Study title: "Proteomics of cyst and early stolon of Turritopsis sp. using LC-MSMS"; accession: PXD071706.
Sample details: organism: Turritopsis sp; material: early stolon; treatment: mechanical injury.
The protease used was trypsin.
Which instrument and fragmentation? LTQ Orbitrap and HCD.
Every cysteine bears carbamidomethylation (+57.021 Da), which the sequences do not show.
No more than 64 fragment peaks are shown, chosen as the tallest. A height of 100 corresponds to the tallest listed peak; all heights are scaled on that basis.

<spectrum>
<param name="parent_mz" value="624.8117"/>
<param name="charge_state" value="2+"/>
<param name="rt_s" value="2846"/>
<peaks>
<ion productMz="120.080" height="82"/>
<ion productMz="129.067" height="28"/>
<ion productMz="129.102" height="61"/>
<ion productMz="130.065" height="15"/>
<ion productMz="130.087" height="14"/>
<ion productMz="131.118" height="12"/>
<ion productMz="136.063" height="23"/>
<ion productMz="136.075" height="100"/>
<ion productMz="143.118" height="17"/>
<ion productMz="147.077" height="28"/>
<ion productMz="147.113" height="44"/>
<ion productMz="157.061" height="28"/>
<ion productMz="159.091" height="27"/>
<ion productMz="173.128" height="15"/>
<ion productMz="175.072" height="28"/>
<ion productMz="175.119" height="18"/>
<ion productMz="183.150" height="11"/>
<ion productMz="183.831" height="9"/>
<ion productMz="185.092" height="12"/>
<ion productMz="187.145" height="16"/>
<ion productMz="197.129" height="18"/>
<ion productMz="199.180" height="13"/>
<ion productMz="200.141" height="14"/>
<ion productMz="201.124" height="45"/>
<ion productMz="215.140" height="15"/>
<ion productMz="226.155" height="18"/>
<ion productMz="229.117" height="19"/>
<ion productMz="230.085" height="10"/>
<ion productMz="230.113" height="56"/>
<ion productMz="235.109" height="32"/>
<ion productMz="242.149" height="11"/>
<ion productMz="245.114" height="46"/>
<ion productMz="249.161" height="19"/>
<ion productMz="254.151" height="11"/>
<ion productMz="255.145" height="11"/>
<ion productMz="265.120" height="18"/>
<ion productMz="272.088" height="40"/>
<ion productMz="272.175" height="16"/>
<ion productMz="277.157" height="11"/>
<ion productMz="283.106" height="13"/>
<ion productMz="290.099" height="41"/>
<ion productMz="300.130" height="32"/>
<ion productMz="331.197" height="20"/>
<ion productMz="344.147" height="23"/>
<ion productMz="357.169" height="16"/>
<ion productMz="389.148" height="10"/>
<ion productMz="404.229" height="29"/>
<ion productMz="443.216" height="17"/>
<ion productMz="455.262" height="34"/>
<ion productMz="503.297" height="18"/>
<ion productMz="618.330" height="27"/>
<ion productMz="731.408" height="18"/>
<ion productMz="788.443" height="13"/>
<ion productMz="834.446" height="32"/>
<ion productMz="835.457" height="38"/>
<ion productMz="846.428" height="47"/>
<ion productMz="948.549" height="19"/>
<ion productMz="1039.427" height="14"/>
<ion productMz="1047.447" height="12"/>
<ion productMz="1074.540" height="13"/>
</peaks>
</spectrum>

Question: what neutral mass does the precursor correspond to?
The calculation (m/z − 1.00728) × 2 returns 1247.609 Da.

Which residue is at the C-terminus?
K = lysine.

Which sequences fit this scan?
SSDLDIDVWAK [confident, 99%]

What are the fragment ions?
129.102 -> y1-H2O+ | 846.428 -> y7+ | 201.124 -> y2-NH3+ | 147.113 -> y1+ | 290.099 -> b3+ | 272.088 -> b3-H2O+ | 404.229 -> y3+ | 175.072 -> b2+ | 157.061 -> b2-H2O+ | 147.077 -> a2+ | 159.091 -> imm(W) | 618.330 -> y5+ | 344.147 -> int DLD | 731.408 -> y6+ | 503.297 -> y4+ | 443.216 -> int DIDV | 200.141 -> y2-H2O+ | 130.087 -> y1-NH3+ | 1074.540 -> y9+

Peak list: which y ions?
y1, y3, y4, y5, y6, y7 and y9.

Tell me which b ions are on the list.
b2 and b3.

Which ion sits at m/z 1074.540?
m/z 1074.540, ion y9+, the last 9 residues (DLDIDVWAK), charge 1+.

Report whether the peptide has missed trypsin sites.
There are none.